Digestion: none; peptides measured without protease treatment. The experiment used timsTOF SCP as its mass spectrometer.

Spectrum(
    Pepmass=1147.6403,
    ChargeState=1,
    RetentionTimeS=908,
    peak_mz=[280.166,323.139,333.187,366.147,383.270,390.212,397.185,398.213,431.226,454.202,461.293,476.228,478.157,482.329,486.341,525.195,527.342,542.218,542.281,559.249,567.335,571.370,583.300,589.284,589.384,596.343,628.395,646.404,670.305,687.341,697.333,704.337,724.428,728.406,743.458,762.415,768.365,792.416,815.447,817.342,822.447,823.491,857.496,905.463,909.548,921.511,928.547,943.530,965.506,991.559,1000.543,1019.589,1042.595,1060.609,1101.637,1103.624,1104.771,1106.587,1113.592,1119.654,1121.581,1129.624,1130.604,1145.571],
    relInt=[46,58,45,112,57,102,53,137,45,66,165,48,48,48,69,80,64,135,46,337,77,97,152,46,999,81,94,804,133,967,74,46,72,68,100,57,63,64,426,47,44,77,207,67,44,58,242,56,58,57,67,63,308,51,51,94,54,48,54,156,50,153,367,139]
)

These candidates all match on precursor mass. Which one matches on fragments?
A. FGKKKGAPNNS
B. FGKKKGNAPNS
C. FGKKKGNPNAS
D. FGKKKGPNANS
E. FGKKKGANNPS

Best fit: D
Matching b and y ions: 11 for A, 11 for B, 11 for C, 13 for D and 10 for E.

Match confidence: high
Interpreted peaks: {"559.249": "y6", "687.341": "y7", "815.447": "y8", "943.530": "y9", "1000.543": "y10", "333.187": "b3", "461.293": "b4", "589.384": "b5", "646.404": "b6", "743.458": "b7", "857.496": "b8", "928.547": "b9", "1042.595": "b10", "542.218": "y6-NH3", "670.305": "y7-NH3", "571.370": "b5-H2O", "628.395": "b6-H2O", "1129.624": "precursor-H2O", "1130.604": "precursor-NH3", "397.185": "int PNAN"}